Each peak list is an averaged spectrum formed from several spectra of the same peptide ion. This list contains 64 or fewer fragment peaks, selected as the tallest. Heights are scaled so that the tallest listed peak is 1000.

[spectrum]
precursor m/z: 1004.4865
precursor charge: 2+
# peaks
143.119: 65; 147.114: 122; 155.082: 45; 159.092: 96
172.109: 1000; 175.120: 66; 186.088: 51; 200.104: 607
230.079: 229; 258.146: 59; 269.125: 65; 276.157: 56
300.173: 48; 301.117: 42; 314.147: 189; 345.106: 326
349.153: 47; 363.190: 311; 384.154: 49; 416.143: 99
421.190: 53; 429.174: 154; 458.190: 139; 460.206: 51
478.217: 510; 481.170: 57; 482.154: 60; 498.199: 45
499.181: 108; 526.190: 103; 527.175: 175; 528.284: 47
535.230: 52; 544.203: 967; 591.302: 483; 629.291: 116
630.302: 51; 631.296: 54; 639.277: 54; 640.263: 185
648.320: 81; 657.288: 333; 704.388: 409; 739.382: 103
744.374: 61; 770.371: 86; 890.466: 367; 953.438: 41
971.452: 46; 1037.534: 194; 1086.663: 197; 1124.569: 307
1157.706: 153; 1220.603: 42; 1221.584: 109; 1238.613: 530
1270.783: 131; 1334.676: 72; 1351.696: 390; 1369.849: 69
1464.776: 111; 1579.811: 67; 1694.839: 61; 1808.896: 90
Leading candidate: [Carbamidomethyl]-AANDDLLNSFWLLDSEK (confident)
PTMs: carbamidomethylation on the N-terminus | Chemical formula: C89H134N22O31 | Calculated mass: 2006.9585 Da | Matched intensity: 87% | Bond coverage: 15 of 16 | Source protein: Autonomous glycyl radical cofactor (grcA, P68066) | Protein positions: 10-26 | Species: Escherichia coli | Order not fixed by the main ion series: A1-A2
Annotation: 147.114 y1 +K, 276.157 y2 +E, 363.190 y3 +S, 478.217 y4 +D, 591.302 y5 +L, 704.388 y6 +L, 890.466 y7 +W, 1037.534 y8 +F, 1124.569 y9 +S, 1238.613 y10 +N, 1351.696 y11 +L, 1464.776 y12 +L, 1579.811 y13 +D, 1694.839 y14 +D, 1808.896 y15 +N, 200.104 b2 +[Carbamidomethyl]-AA, 314.147 b3 +N, 429.174 b4 +D, 544.203 b5 +D, 657.288 b6 +L, 770.371 b7 +L, 971.452 b9 +NS, 258.146 y2-H2O, 460.206 y4-H2O, 1220.603 y10-H2O, 1221.584 y10-NH3, 1334.676 y11-NH3, 526.190 b5-H2O, 527.175 b5-NH3, 639.277 b6-H2O, 640.263 b6-NH3, 953.438 b9-H2O, 172.109 a2, 629.291 a6, 186.088 int. AN, 230.079 int. ND, 300.173 int. WL, 301.117 int. AND, 345.106 int. NDD, 349.153 int. NSF, 416.143 int. ANDD, 421.190 int. SFW, 458.190 int. NDDL, 528.284 int. WLLD, 535.230 int. NSFW, 159.092 Imm-W, 630.302 a6 M+1

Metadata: This one is from Escherichia coli. Fragmentation | HCD.